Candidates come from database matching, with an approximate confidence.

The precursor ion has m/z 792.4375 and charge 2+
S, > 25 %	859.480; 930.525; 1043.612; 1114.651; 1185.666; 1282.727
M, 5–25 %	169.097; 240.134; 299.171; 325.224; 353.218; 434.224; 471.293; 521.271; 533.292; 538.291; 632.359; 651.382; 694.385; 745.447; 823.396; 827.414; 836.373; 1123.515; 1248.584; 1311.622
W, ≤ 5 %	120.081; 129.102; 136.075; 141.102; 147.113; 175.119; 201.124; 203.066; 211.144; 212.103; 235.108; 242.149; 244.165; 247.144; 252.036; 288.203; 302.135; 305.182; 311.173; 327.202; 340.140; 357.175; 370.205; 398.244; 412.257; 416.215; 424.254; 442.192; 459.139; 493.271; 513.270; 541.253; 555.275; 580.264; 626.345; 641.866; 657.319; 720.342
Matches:
1. SDVPAAIANIVVESAK - 99%
Calculated monoisotopic mass: 1582.8566 Da | Cleavages seen: 13 of 15 | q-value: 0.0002 | Source protein: 6-phosphogluconolactonase (PPAR00522_LOCUS5963, A0A7S0UUJ4) | Position in protein: 110-125 | Order not shown by the fragments: S1-D2, S14-A15
Fragment ions: 129.102: y1-H2O; 141.102: internal PA-CO; 147.113: y1; 169.097: internal PA; 201.124: y2-NH3; 203.066: b2; 240.134: internal PAA; 299.171: internal IAN; 302.135: b3; 305.182: y3; 327.202: internal NIV; 353.218: internal PAAI; 370.205: internal AIAN; 412.257: internal IANI; 416.215: y4-H2O; 424.254: internal PAAIA; 434.224: y4; 513.270: a6; 533.292: y5; 541.253: b6; 632.359: y6; 641.866: y13(2+); 745.447: y7; 859.480: y8; 930.525: y9; 1043.612: y10; 1114.651: y11; 1185.666: y12; 1282.727: y13

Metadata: Biological source: Polytomella sp. SAG 198.80. Experimental condition: strain: SAG 198.80; material: cells; medium: HAP medium with acetate (1 gC/L); time: exponential growth phase. Proteolysis: trypsin. Instrument: Q Exactive HF.